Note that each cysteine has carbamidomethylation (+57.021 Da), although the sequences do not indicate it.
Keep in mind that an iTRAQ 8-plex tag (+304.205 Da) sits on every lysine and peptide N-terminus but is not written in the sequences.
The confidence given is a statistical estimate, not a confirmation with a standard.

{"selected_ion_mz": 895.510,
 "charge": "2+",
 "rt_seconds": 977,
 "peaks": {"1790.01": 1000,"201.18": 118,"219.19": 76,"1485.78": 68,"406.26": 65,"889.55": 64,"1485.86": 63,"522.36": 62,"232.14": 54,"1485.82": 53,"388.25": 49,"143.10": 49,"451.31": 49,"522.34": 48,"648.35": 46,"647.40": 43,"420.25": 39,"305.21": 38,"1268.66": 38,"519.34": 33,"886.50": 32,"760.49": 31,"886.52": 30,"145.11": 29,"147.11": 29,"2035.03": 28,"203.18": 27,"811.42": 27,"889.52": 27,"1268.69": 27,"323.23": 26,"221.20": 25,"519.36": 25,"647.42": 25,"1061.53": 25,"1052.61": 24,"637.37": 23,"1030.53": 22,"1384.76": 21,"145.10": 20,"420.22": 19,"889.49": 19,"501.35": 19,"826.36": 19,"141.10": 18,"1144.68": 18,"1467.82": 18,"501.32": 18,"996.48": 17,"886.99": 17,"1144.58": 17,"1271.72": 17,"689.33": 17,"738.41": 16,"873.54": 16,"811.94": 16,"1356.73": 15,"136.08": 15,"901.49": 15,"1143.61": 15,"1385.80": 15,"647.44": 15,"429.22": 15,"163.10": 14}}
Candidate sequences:
1. TIQLEYTDAK | very strong, 99%
Modifications: only the fixed ones; Calculated mass: 1789.0083 Da; Explained intensity: 53%; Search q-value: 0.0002; Measured neutral mass: 1789.005 Da; Stretches of unproven order: none
Explained peaks: {"136.08": "imm(Y)", "305.21": "intact tag", "406.26": "b1", "451.31": "y1", "501.32": "b2-18", "519.34": "b2", "522.36": "y2", "637.37": "y3", "647.40": "b3", "760.49": "b4", "886.50": "p-18^2", "886.99": "p-17^2", "889.52": "b5", "901.49": "y5", "1030.53": "y6", "1052.61": "b6", "1143.61": "y7", "1268.66": "b8", "1384.76": "y9", "1790.01": "p"}

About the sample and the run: The analysed material came from Arachis hypogaea. The sample: run type: fraction series; material: shell; extract: high-pH reversed-phase peptide fraction; itraq channels: mixed treatment conditions. Enzyme used for proteolysis: trypsin. MS instrument: TripleTOF 5600.